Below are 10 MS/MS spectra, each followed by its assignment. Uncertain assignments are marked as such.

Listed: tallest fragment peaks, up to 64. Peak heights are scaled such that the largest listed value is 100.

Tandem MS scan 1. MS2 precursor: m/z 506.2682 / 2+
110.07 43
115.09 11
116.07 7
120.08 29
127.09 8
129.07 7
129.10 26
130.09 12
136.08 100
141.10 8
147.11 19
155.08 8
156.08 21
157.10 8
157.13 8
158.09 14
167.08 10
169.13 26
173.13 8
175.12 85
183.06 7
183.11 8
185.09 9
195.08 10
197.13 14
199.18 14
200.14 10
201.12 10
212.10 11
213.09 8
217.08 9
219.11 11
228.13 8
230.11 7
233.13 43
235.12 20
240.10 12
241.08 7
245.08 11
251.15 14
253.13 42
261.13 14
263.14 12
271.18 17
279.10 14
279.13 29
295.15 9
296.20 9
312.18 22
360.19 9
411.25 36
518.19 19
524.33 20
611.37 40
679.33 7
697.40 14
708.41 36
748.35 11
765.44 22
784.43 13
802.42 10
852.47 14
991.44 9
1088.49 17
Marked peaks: -
Candidate peptides: no reliable match

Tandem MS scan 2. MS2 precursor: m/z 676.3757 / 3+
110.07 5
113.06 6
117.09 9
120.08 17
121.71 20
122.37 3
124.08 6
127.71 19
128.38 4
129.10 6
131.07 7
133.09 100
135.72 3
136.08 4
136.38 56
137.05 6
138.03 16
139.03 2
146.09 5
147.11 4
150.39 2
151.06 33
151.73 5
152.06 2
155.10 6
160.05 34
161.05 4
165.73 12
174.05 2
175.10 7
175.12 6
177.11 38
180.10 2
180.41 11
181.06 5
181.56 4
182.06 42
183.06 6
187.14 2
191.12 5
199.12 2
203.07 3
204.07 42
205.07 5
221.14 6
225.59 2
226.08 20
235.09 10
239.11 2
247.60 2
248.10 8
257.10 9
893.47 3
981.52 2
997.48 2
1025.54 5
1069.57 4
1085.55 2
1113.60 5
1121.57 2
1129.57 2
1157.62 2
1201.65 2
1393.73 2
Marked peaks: -
Candidate peptides: no peptide assigned

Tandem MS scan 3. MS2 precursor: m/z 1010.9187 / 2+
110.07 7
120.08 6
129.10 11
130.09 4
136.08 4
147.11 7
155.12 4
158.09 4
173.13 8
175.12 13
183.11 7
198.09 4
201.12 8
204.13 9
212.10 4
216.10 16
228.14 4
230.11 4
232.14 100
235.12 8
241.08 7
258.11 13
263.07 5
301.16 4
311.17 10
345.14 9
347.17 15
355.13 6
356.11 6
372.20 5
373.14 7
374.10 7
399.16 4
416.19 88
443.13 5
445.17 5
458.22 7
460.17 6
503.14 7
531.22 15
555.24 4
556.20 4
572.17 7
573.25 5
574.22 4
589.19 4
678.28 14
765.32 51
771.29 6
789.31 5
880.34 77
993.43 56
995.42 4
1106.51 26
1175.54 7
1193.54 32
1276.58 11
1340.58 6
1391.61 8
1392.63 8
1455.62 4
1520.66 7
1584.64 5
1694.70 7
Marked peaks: -
Candidate peptides: no confident match

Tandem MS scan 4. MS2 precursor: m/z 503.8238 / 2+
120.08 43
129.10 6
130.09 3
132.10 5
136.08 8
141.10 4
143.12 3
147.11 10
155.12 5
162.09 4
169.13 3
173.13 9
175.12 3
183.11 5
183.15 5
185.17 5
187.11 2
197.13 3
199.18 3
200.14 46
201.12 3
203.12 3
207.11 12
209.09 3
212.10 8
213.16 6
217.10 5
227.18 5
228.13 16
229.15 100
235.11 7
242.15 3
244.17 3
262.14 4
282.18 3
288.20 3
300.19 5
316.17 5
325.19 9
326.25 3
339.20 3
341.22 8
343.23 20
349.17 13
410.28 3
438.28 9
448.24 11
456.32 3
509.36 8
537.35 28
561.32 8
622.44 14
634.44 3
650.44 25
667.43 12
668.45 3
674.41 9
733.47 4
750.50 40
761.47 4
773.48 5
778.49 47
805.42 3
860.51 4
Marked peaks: -
Candidate peptides: not identified

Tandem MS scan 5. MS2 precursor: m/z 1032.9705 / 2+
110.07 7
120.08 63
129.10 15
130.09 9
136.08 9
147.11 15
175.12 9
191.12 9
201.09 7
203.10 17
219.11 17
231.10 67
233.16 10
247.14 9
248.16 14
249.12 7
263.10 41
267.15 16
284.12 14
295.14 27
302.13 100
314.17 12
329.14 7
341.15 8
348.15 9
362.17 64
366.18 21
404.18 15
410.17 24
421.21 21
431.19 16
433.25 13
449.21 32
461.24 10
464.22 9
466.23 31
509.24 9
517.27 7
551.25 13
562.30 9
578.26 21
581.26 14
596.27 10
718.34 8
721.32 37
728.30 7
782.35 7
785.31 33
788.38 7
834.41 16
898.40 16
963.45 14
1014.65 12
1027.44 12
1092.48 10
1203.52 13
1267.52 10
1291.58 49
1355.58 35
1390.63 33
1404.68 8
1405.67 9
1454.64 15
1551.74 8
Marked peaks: -
Candidate peptides: not identified

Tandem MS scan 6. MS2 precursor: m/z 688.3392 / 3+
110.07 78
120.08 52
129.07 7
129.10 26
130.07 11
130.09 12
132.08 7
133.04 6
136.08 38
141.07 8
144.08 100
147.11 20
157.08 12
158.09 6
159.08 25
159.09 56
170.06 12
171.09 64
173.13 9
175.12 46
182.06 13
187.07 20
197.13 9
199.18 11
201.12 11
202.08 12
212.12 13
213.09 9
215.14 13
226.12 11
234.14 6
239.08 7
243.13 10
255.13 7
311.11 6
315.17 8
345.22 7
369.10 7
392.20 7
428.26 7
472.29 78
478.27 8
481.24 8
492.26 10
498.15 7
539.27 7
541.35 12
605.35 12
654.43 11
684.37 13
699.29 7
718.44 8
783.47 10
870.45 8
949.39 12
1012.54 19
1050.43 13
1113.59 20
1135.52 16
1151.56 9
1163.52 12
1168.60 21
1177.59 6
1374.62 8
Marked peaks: y1 +R = 175.12, y4 +PSI = 472.29, y6 +PD = 684.37, y7 +W = 870.45, b2 +LE = 243.13, b4 +HT = 481.24, y1-NH3 = 158.09, a2 = 215.14, H immonium = 110.07, W immonium = 159.09
Candidate peptides: {"LEHTPQWVSDWPDPSIR": "70%"}

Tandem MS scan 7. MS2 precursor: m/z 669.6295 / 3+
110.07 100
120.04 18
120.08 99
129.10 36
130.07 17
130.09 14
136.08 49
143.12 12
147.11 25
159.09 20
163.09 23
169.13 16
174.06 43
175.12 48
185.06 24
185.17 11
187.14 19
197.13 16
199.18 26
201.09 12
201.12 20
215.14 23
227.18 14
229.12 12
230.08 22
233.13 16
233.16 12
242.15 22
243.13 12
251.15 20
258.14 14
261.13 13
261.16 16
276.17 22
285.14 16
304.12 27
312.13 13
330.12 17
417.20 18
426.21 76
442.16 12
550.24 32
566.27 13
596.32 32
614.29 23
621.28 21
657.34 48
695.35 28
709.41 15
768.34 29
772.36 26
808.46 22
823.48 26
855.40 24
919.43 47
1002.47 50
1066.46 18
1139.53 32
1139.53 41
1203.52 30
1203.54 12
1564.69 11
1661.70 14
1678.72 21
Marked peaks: y1 +R = 175.12, y5 = 657.34, y6 +D = 772.36, y7 +F = 919.43, y8 +M[+15.9949] = 1066.46, y9 +H = 1203.52, b2 +DN = 230.08, y8-CH4SO = 1002.47, y9-CH4SO = 1139.53, H immonium = 110.07, F immonium = 120.08
Candidate peptides: {"DNTM[+15.9949]NVIHM[+15.9949]FDSFTFR": "90%"}
Molecular formula: C87H127N23O28S2; Calculated monoisotopic mass: 2005.8662 Da; Residues whose order the peaks leave open: D1-N2, T3-I7, S12-F15

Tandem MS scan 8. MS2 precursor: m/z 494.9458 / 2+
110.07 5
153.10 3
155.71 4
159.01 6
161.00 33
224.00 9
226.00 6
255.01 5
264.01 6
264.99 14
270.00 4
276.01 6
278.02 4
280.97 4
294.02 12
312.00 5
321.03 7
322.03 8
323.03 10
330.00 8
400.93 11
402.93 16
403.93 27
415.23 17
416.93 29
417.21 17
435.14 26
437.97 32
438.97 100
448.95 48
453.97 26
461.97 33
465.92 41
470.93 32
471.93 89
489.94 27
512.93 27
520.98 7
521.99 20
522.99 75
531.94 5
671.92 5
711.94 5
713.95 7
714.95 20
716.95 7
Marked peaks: -
Candidate peptides: no confident match

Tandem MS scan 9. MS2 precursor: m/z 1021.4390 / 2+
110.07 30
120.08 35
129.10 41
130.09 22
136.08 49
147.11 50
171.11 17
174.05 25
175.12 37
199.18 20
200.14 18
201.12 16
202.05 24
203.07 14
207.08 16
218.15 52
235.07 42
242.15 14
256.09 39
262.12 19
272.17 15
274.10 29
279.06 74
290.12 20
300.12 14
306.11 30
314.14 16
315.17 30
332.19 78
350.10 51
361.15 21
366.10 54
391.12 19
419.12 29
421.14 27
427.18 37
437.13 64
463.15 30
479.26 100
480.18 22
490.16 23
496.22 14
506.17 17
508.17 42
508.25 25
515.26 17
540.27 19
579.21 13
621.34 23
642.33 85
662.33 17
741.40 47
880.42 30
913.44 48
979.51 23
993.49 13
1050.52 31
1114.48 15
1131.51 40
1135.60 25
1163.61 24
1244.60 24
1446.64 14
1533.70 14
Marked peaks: -
Candidate peptides: no confident match

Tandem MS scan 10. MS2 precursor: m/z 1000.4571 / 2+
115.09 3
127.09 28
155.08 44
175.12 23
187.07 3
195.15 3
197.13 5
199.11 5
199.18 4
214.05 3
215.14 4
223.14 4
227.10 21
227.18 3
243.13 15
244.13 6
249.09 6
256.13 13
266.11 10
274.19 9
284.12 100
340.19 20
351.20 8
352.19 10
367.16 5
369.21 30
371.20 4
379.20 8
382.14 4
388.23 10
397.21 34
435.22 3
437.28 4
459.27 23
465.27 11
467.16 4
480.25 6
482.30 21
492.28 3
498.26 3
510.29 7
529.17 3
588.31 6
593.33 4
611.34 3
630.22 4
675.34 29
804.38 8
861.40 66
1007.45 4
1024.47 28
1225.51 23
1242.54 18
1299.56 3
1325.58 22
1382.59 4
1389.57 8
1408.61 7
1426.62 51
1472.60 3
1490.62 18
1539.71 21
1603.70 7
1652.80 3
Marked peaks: -
Candidate peptides: not identified

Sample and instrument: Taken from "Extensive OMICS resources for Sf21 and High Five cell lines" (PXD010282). The study covers Spodoptera frugiperda and Trichoplusia ni. Proteins were proteolysed with trypsin. Fragment peaks have been charge-reduced to 1+ wherever their charge could be determined.